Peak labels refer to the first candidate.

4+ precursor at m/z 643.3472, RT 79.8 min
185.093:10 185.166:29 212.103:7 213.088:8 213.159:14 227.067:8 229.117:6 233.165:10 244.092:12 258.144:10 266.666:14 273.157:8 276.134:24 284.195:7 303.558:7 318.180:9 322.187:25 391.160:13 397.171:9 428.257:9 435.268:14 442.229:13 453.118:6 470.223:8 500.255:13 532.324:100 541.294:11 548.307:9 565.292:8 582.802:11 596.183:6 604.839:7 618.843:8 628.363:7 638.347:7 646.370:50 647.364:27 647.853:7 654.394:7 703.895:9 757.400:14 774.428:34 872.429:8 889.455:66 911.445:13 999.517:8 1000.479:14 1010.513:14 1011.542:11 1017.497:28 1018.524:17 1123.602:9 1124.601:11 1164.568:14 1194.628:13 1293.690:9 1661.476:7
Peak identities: 185.093 is int(PS) | 185.166 is a2+ | 212.103 is int(NP) | 213.088 is int(PD) | 213.159 is b2+ | 244.092 is int(QD) | 258.144 is int(KE) | 266.666 is y4++ | 276.134 is int(FQ) | 284.195 is int(GLL) | 318.180 is int(GLF) | 322.187 is y2+ | 391.160 is int(FQD) | 397.171 is int(PSPD) | 435.268 is y3+ | 442.229 is int(KEPS) | 470.223 is int(PDSGL) | 500.255 is y8-H2O++ | 532.324 is y4+ | 582.802 is y9++ | 618.843 is b12++ | 638.347 is b13-H2O++ | 646.370 is y5+ | 647.364 is b13++ | 654.394 is b6+ | 703.895 is b14++ | 757.400 is y6-NH3+ | 774.428 is y6+ | 872.429 is y7-NH3+ | 889.455 is y7+ | 999.517 is y8-H2O+ | 1000.479 is y8-NH3+ | 1010.513 is b10+ | 1017.497 is y8+ | 1123.602 is b11+ | 1124.601 is b11+ 13C | 1164.568 is y9+ | 1293.690 is b13+
Best match: LVKEPSPDSGLLGLFQDQNPLFR (prob. 0.99)
Modified residues: none
Protein: Isochorismatase domain-containing protein 2 (ISOC2, Q32KX0)
Residues the ladder does not order: L1-V2, K3-S6, P7-G10, F22-R23

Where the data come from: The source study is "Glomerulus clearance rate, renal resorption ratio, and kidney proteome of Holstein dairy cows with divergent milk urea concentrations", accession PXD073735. The origin of the sample is Bos taurus. Digested with trypsin. Recorded on Q Exactive HF.